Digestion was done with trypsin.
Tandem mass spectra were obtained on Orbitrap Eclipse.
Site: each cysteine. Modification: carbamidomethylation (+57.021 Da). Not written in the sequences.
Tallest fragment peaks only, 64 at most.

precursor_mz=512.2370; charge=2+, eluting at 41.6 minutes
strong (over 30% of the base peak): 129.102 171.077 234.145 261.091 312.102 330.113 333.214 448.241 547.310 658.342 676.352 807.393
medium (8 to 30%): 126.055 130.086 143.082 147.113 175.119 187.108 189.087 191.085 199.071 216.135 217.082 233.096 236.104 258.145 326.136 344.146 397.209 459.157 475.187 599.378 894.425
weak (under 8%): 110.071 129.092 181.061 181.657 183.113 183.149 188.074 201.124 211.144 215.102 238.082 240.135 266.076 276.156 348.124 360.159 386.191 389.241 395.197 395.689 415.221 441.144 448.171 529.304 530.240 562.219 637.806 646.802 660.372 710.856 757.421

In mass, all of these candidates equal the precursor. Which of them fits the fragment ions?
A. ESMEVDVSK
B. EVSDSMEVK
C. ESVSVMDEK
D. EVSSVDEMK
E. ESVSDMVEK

Select A (ESMEVDVSK). Matched b and y ions per candidate: 10 for A, 2 for B, 5 for C, 2 for D and 5 for E.

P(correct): 0.99
Peak assignments:
y6: 676.352
y5: 547.310
y2: 234.145
y4: 448.241
y1-H2O: 129.102
y3: 333.214
y6-H2O: 658.342
int(ME): 261.091
y7: 807.393
b3-H2O: 330.113
y1: 147.113
b2-H2O: 199.071
a2: 189.087
int(EVD-H2O): 326.136
y1-NH3: 130.086
y2-H2O: 216.135
int(EVD): 344.146
b4-H2O: 459.157
int(MEVD): 475.187
y8: 894.425
int(VS): 187.108
int(ME-CO): 233.096
b2: 217.082
int(VD): 215.102
b3: 348.124
y7-H2O++: 395.197
int(MEV): 360.159
y5-H2O: 529.304
y7-NH3++: 395.689